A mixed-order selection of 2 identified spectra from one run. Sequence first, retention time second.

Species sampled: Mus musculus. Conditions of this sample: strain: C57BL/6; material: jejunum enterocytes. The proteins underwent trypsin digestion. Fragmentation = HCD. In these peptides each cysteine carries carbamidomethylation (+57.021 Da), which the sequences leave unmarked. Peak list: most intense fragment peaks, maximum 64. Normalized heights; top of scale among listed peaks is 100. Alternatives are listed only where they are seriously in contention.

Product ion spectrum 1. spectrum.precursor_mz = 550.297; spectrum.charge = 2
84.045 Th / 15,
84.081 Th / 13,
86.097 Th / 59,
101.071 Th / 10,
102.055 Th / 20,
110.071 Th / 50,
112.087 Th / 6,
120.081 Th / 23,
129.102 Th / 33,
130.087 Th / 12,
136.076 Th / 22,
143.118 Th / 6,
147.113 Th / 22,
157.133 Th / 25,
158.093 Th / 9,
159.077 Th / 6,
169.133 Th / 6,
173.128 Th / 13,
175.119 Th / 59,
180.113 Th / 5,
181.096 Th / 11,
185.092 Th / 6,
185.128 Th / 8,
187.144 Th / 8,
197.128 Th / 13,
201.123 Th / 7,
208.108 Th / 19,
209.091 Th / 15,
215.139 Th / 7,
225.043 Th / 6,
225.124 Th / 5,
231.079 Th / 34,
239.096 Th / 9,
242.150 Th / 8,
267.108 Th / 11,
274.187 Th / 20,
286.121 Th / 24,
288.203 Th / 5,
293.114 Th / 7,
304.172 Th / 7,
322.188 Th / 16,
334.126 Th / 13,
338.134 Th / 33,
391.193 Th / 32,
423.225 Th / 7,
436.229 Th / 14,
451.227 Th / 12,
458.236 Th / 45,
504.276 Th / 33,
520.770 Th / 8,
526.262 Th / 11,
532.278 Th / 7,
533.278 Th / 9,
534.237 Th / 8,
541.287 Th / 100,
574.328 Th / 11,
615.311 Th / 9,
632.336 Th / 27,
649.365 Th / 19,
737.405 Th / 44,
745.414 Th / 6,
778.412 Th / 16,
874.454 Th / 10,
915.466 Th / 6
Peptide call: AIHEVFEVR
ID confidence: 95%
Other contenders: none
Peaks accounted for: 175.119 y1 | 274.187 y2 | 649.365 y5 | 778.412 y6 | 915.466 y7 | 458.236 y7++ | 185.128 b2 | 322.188 b3 | 451.227 b4 | 158.093 y1-NH3 | 632.336 y5-NH3 | 157.133 a2 | 541.287 parent-H2O++ | 267.108 int. HE | 84.045 E-H2O immonium | 86.097 L/I immonium | 102.055 E immonium | 110.071 H immonium | 112.087 R-NH3 immonium | 120.081 F immonium
Elution time: 39.8 minutes

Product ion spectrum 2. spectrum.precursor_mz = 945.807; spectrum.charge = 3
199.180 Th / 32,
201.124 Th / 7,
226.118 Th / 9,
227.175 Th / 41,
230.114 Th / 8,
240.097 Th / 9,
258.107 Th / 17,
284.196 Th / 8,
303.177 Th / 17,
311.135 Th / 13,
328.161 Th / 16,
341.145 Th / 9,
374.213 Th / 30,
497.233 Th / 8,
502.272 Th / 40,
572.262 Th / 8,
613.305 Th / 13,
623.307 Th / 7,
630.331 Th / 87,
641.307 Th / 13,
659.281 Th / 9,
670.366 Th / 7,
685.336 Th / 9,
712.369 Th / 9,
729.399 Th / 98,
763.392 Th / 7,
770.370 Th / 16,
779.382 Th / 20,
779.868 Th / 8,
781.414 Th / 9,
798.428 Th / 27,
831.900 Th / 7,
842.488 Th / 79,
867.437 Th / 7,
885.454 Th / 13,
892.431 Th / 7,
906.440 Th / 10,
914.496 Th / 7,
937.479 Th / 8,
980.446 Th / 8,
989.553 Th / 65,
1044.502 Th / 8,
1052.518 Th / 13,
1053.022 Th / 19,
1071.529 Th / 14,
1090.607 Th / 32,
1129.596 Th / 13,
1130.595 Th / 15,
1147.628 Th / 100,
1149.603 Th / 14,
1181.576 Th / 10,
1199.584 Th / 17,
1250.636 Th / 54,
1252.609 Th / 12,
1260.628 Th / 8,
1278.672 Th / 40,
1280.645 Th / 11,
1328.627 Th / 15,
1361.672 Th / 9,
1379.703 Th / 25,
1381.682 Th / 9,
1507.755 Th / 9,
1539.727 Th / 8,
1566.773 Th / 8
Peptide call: LLGEGSLQSWQEQTMGTFLVQQAQR
ID confidence: 99%
Other contenders: none
Peaks accounted for: 303.177 y2 | 374.213 y3 | 502.272 y4 | 630.331 y5 | 729.399 y6 | 842.488 y7 | 989.553 y8 | 1090.607 y9 | 1147.628 y10 | 1278.672 y11 | 1379.703 y12 | 1507.755 y13 | 1361.672 y24++ | 227.175 b2 | 284.196 b3 | 670.366 b7 | 798.428 b8 | 885.454 b9 | 1071.529 b10 | 1199.584 b11 | 1328.627 b12 | 613.305 y5-NH3 | 712.369 y6-NH3 | 1129.596 y10-H2O | 1130.595 y10-NH3 | 1260.628 y11-H2O | 781.414 b8-NH3 | 1181.576 b11-H2O | 1539.727 b14-H2O | 199.180 a2 | 201.124 int. SL | 230.114 int. QT | 240.097 int. QE-H2O | 258.107 int. QE | 328.161 int. QQA
Elution time: 93.8 minutes